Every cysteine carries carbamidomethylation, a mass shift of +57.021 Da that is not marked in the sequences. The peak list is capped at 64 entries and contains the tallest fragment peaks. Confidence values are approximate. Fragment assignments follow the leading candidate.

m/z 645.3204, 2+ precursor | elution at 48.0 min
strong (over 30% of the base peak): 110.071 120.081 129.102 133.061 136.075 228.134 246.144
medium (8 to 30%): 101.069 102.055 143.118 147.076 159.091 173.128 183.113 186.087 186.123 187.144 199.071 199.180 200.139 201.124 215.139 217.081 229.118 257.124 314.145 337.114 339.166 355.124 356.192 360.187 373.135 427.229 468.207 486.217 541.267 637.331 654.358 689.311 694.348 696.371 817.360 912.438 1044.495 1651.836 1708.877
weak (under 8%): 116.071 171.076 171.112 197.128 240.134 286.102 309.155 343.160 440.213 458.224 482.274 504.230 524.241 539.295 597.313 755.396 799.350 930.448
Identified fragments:
102.06 a1
133.06 y1
199.07 b2-H2O
217.08 b2
228.13 y2-H2O
229.12 y2-NH3
246.14 y2
286.10 b3-H2O
314.15 internal-GQQ
343.16 y3-NH3
356.19 internal-QLN
360.19 y3
373.14 b4-H2O
427.23 internal-LGQQ
486.22 b5-H2O
504.23 b5
689.31 b7
799.35 b8-H2O
817.36 b8
912.44 b9-H2O
930.45 b9
1044.50 b10
Possible identities:
1. ESSSLGQQLNLN - very high, 99%
Modifications: none
Formula: C52H88N16O22
Calculated monoisotopic mass: 1288.6259 Da
Precursor error: +0.3 ppm
Share of listed intensity explained: 36%
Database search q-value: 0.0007
From protein: Apolipoprotein A-I (Apoa1, Q00623)
Measured neutral mass: 1288.626 Da

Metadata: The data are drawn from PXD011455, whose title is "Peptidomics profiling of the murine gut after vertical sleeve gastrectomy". This sample is of Mus musculus origin. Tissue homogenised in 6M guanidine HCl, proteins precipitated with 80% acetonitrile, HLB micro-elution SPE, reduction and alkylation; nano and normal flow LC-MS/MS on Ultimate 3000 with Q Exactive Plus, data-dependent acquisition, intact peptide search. The sample: extract: 80% acetonitrile supernatant, HLB solid phase extraction, reduced and alkylated peptides. There was no protease digestion in this experiment.